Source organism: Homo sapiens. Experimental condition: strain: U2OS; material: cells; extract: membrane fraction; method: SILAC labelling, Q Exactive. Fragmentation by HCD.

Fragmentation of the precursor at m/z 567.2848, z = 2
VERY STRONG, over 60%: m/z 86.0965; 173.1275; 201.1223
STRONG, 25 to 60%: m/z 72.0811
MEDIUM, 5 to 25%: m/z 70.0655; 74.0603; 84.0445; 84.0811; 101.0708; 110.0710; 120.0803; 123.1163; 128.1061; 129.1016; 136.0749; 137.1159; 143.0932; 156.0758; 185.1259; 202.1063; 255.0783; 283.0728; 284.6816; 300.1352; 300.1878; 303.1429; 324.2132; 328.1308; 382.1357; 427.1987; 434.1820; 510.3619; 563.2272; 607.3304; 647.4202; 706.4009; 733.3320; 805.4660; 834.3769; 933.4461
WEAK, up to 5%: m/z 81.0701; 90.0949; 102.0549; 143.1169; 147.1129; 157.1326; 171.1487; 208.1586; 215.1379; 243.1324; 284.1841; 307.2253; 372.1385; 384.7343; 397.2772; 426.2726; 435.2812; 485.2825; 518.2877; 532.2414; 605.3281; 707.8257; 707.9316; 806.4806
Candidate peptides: {"TVVTGIEMFH": 0.99}
Formula: C51H80N12O15S; Calculated monoisotopic mass: 1132.5587 Da; Precursor error: -3.2 ppm; Matched intensity: 58%; Cleavages seen: 7 of 9; Protein: Elongation factor Tu, mitochondrial (TUFM, P49411); Order taken from the database: T1-V2, G5-I6
Peak identities:
* 156.0758 = y1 +H
* 303.1429 = y2 +F
* 434.1820 = y3 +M
* 563.2272 = y4 +E
* 733.3320 = y6 +GI
* 834.3769 = y7 +T
* 933.4461 = y8 +V
* 201.1223 = b2 +TV
* 300.1878 = b3 +V
* 74.0603 = a1
* 173.1275 = a2
* 215.1379 = internal-IE-CO
* 243.1324 = internal-IE
* 72.0811 = Imm-V
* 84.0445 = Imm-E-H2O
* 86.0965 = Imm-L/I
* 102.0549 = Imm-E
* 110.0710 = Imm-H
* 120.0803 = Imm-F